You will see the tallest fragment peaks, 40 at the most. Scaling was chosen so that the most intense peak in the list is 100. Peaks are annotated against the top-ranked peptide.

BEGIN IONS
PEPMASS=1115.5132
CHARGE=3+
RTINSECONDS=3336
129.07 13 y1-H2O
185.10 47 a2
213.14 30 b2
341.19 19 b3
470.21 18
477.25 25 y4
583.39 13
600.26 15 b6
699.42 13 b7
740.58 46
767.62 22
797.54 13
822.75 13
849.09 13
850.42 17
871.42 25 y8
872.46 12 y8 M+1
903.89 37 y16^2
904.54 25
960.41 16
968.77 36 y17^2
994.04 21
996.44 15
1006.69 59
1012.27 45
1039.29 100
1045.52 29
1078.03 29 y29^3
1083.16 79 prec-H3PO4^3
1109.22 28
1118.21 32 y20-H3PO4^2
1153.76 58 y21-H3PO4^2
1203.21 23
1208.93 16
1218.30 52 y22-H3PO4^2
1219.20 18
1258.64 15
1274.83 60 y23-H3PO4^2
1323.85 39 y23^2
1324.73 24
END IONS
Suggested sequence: IVQGSDVLEADS(ph)DEPDDHRVSEPLAISNEK
Confidence in the match: high
Could also be: none found
Elemental formula: C136H219N38O58P
Mass error: +2.5 ppm
Species: Mus musculus
Stretches of unproven order: G4-D6, L8-D13, P15-E22, P23-I26, S27-K30

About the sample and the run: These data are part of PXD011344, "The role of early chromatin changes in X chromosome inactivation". The sample originates from Mus musculus. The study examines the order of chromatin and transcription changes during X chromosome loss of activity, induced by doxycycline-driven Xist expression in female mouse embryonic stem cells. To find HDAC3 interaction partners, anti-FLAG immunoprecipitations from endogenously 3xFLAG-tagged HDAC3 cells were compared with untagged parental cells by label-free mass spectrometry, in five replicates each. Sample details: strain: TX1072 female embryonic stem cell line or derived clone; material: embryonic stem cell nuclear extract; extract: anti-FLAG immunoprecipitation, on-bead digest. Digestion: trypsin. Spectra were recorded on Orbitrap Fusion using HCD fragmentation. Fragment masses are of low resolution, good to about 0.5 m/z.